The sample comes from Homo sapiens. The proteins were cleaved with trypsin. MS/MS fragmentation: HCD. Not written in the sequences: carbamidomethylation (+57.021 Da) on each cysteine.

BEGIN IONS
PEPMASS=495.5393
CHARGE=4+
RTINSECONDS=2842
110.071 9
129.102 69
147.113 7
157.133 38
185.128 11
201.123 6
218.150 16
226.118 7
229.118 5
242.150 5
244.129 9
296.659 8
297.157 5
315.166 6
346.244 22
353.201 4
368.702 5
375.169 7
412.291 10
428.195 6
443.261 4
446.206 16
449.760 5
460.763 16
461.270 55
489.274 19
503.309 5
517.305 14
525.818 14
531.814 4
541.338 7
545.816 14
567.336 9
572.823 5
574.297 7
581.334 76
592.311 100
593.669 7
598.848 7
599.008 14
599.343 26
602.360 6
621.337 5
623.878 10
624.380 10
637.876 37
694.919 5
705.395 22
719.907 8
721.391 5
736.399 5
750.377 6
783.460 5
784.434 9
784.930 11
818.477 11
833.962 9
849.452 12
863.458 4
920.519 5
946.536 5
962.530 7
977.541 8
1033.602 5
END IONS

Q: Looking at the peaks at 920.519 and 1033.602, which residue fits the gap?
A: The gap comes to 113.083. The residue that fits is leucine or isoleucine (L/I), residue mass 113.084.

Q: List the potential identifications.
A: ALKVEIEHLQLLMDKAK
Certainty: 0.99

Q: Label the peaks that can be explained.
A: 110.071 (immonium H); 129.102 (y1-H2O); 147.113 (y1); 157.133 (a2); 185.128 (b2); 201.123 (y2-NH3); 218.150 (y2); 229.118 (VE internal); 242.150 (LQ internal); 244.129 (DK internal); 296.659 (y5²⁺); 315.166 (DKA internal); 346.244 (y3); 353.201 (y6²⁺); 375.169 (MDK internal); 412.291 (b4); 443.261 (y4-H2O); 446.206 (MDKA internal); 460.763 (b8²⁺); 461.270 (y4); 517.305 (b9²⁺); 541.338 (b5); 572.823 (b10-NH3²⁺); 574.297 (y5-H2O); 581.334 (b10²⁺); 592.311 (y5); 598.848 (y10²⁺); 599.008 (y15³⁺); 599.343 (y15³⁺ 13C); 637.876 (b11²⁺); 705.395 (y6); 719.907 (y12²⁺); 783.460 (b7); 784.434 (y13²⁺); 784.930 (y13²⁺ 13C); 818.477 (y7); 833.962 (y14²⁺); 920.519 (b8); 946.536 (y8); 1033.602 (b9)

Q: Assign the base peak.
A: At m/z 592.311 the ion is y5, which denotes the last 5 residues (MDKAK), charge 1+.

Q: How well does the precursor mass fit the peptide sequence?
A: We calculate m/z 495.5394, so the error is -0.2 ppm.